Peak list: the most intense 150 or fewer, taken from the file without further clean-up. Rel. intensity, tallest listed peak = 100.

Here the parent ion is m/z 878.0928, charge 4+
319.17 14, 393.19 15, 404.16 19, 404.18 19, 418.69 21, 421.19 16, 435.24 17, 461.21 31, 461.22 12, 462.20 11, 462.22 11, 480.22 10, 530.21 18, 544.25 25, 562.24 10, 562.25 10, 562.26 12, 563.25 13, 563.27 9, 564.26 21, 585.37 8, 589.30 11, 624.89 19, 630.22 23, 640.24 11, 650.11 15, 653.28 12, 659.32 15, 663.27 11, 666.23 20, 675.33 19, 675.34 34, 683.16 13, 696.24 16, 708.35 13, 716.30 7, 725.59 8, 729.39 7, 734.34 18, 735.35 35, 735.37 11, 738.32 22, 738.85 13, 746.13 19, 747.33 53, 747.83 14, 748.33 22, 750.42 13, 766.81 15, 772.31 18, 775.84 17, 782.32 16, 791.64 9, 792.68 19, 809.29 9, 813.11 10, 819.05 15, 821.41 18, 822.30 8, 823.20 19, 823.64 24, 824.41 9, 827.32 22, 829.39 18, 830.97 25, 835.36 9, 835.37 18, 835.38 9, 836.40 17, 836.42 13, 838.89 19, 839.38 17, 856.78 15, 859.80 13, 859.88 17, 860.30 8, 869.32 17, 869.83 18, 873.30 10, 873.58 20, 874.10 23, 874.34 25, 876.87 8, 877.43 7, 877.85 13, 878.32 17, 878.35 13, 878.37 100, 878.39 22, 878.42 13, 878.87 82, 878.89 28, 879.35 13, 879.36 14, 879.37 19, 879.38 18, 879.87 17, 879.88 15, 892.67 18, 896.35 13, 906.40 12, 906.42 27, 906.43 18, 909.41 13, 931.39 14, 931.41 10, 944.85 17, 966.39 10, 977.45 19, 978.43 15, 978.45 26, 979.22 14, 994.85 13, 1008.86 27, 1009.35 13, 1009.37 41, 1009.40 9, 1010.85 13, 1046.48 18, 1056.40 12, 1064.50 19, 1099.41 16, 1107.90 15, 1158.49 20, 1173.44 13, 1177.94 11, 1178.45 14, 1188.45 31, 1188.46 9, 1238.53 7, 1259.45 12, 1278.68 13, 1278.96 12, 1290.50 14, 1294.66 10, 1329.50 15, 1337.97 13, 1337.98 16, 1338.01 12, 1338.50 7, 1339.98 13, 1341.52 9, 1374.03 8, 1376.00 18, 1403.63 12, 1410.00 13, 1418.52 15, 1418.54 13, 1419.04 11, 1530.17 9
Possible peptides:
  AAEAHVDAHY(ph)Y(ph)EQNEQPTGTC(cam)AAC(cam)ITGDNR (high)
Monoisotopic mass: 3508.3487 Da; Precursor mass error: -1.9 ppm; Protein: Adenosine kinase (ADK, P55263); Position in protein: 120-149; Protein's organism: Homo sapiens; Observed mass: 3508.342 Da; Order not fixed by the main ion series: A1-A4, V6-E15, P17-T18, G27-R30
Interpreted peaks:
461.21	y4
562.26	y5
675.34	y6
835.37	y7
906.40	y8
977.45	y9
1238.53	y11
747.33	y14^2
1056.40	y26^3
480.22	b5
944.85	b15^2
630.22	b15^3
1008.86	b16^2
1107.90	b18^2
791.64	b20^3
1338.01	b23^2
544.25	y5-H2O
738.32	y14-H2O^2
462.20	b5-H2O
1099.41	b18-NH3^2
1177.94	b20-H2O^2
1329.50	b23-NH3^2
873.58	precursor-H2O^4
404.16	int TC(cam)AA
563.27	y5 iso1
747.83	y14^2 iso1
748.33	y14^2 iso2
1178.45	b20-H2O^2 iso1
1338.50	b23^2 iso1

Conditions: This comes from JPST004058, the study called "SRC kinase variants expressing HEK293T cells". The material is from Homo sapiens. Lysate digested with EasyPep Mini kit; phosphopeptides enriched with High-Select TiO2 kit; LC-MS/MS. Recorded for this sample: strain: HEK293T; material: cell lysate; extract: TiO2 phosphopeptide enrichment. Protease for the digest: trypsin.